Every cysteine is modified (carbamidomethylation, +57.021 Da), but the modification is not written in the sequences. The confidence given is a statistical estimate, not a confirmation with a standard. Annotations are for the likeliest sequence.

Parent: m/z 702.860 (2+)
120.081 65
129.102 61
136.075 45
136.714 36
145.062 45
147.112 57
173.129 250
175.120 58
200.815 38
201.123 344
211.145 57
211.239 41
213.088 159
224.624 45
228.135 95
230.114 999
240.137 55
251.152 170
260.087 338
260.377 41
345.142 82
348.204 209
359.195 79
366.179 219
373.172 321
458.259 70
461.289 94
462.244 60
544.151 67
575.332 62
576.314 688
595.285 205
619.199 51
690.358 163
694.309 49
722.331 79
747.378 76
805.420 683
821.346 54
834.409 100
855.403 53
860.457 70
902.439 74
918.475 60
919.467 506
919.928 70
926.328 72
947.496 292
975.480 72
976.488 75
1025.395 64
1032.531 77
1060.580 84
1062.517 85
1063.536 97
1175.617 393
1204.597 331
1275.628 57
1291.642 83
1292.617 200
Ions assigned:
int SG: 145.062
a2: 173.129
b2: 201.123
int PL: 211.145
y2-17: 213.088
int LN: 228.135
y2: 230.114
b3-18: 240.137
int LH: 251.152
int SGD: 260.087
y3: 345.142
int PLH: 348.204
int HID: 366.179
b4: 373.172
int PLHI: 461.289
int NPLH: 462.244
int PLHID: 576.314
y5: 595.285
y6-18: 690.358
y7: 805.420
y8-17: 902.439
y8: 919.467
b9: 947.496
b10: 1060.580
b11: 1175.617
y11: 1204.597
y12: 1291.642
Interpretation: LSGDLNPLHIDPN
Probability correct: 99%
Modified residues: none

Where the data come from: The study's record names Spodoptera frugiperda and Trichoplusia ni. Digested with trypsin. Processing: isotope clusters collapsed and converted to charge 1; other peaks left as measured.